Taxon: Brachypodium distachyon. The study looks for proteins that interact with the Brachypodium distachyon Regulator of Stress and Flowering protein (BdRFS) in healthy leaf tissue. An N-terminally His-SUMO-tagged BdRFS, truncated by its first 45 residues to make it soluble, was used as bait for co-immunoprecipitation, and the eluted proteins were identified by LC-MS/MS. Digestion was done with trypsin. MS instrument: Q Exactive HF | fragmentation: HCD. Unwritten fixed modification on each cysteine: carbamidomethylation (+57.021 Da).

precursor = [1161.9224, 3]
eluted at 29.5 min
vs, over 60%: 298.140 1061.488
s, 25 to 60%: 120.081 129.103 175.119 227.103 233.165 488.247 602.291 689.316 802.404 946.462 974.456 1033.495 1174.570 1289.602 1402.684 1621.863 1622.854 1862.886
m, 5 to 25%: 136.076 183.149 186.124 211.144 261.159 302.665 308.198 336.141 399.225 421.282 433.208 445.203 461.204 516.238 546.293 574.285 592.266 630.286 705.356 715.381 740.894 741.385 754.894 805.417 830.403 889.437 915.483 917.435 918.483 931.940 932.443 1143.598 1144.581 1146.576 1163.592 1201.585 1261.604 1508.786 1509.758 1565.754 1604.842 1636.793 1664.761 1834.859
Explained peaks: 175.119 (y1), 1143.598 (y10), 298.140 (b6^2), 120.081 (imm F), 136.076 (imm Y)
Possible sequences:
* AEHGISSGPQHHFVIAALEMNLSHYSLPGARR picked at isotope +1 [long shot]